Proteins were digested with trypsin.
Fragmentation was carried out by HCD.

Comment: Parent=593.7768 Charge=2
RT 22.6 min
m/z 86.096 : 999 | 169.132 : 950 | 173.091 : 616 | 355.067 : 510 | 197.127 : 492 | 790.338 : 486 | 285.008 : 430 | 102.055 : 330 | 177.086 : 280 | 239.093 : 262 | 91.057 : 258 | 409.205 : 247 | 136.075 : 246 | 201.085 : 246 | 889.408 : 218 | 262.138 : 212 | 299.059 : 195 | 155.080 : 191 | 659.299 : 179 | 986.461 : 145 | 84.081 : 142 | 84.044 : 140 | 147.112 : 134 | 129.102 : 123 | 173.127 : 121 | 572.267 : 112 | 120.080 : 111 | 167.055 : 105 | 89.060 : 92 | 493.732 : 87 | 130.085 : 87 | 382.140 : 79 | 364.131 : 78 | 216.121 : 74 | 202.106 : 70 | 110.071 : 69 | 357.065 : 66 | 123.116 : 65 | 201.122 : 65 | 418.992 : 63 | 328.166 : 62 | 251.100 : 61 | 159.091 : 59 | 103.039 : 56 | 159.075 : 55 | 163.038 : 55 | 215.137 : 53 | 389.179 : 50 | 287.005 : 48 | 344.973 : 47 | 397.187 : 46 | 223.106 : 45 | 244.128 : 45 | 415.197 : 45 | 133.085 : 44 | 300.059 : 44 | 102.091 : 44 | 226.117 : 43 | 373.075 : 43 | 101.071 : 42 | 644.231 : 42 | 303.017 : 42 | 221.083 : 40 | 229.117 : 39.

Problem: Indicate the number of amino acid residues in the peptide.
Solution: 10 amino acid residues.

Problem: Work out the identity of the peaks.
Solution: y(1) +K at 147.112; y(2) +D at 262.138; y(3) +F at 409.205; y(4) +Y at 572.267; y(5) +S at 659.299; y(6) +M at 790.338; y(7) +V at 889.408; y(8) +P at 986.461; y(8)^2+ at 493.732; b(2) +AE at 201.085; y(1)-H2O at 129.102; y(1)-NH3 at 130.085; y(2)-H2O at 244.128; a(2) at 173.091; internal PVM at 328.166; internal MSY-H2O at 364.131; internal MSY at 382.140; internal PVMS at 415.197; imm E-H2O at 84.044; imm K-NH3 at 84.081; imm E at 102.055; imm F at 120.080; imm Y at 136.075

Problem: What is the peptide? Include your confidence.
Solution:
#1 AEPVMSYFDK 0.99

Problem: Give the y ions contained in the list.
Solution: y1, y2, y3, y4, y5, y6, y7 and y8.

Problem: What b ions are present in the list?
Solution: b2.

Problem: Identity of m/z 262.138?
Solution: The peak at m/z 262.138 is the ion y(2), which here means the last 2 residues (DK), charge 1+.